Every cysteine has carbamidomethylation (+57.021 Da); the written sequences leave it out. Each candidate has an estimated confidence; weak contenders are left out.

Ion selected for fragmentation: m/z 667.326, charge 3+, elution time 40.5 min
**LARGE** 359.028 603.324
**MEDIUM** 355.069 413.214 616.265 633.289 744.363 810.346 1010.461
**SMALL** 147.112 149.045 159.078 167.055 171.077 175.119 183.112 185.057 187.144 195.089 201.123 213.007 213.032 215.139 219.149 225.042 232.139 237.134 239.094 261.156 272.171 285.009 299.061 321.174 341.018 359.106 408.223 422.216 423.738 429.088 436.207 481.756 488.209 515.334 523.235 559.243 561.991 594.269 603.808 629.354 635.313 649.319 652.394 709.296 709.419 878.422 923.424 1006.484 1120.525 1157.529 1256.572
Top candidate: TRDDAGKVFSITDASDSSK
ID confidence: high, 99%
Calculated mass: 1998.9494 Da
Bond coverage: 14 of 18
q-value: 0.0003
Residues whose order the peaks leave open: T1-D4
Peak identities:
147.112: y1
321.174: y3
413.214: b8-18^2+
422.216: b8^2+
436.207: y4
488.209: b4
523.235: y5
559.243: b5
594.269: y6
616.265: b6
709.296: y7
744.363: b7
810.346: y8
923.424: y9
1010.461: y10
1157.529: y11

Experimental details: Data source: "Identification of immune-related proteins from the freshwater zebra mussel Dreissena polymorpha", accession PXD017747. Material from Dreissena polymorpha was analysed. Proteins were proteolysed with trypsin. Instrument = Q Exactive HF.